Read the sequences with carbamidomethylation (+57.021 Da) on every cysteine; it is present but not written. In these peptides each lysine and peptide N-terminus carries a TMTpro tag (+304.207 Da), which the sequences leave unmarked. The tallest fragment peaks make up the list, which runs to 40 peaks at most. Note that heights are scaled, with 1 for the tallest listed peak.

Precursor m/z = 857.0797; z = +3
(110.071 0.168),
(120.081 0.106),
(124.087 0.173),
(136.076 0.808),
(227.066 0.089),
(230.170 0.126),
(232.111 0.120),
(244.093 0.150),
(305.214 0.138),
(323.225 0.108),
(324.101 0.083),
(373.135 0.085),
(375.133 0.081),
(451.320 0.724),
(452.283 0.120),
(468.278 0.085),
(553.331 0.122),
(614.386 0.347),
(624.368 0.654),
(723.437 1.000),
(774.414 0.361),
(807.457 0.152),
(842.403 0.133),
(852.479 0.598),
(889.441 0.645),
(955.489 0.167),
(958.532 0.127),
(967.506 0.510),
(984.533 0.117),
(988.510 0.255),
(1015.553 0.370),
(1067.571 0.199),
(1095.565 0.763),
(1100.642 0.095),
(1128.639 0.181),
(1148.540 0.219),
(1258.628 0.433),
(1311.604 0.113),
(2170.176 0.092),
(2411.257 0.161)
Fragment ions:
451.320 → y1 +K
614.386 → y2 +Y
774.414 → y3 +C
889.441 → y4 +D
988.510 → y5 +V
1148.540 → y6 +C
1311.604 → y7 +Y
452.283 → b1 +F
553.331 → b2 +T
624.368 → b3 +A
723.437 → b4 +V
852.479 → b5 +E
967.506 → b6 +D
1095.565 → b7 +Q
1258.628 → b8 +Y
1067.571 → a7
244.093 → internal DQ
324.101 → internal YC
373.135 → internal EDQ
375.133 → internal CVD
120.081 → Imm-F
136.076 → Imm-Y
305.214 → whole tag
Possible peptides: {"FTAVEDQYYCVDCYK": "high"}
Modified residues: only the fixed ones
Theoretical neutral mass: 2568.2162 Da
Intensity explained: 78%
Bond coverage: 14 of 14
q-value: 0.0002
Source protein: Four and a half LIM domains protein 1 (Fhl1, Q9WUH4)
Organism: Rattus norvegicus
Stretches of unproven order: none

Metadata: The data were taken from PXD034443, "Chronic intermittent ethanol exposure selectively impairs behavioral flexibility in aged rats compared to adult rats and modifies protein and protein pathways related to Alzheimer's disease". The specimen is from Rattus norvegicus. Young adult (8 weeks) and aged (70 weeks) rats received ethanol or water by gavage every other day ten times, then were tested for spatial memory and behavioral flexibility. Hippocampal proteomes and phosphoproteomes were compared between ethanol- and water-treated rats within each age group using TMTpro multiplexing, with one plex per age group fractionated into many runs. The sample: material: hippocampus; time: young adult (8 weeks old at start); tmt mix: ethanol gavage and water gavage rats; fraction: 24. Protein digestion was performed with trypsin. Acquisition was done on Q Exactive HF.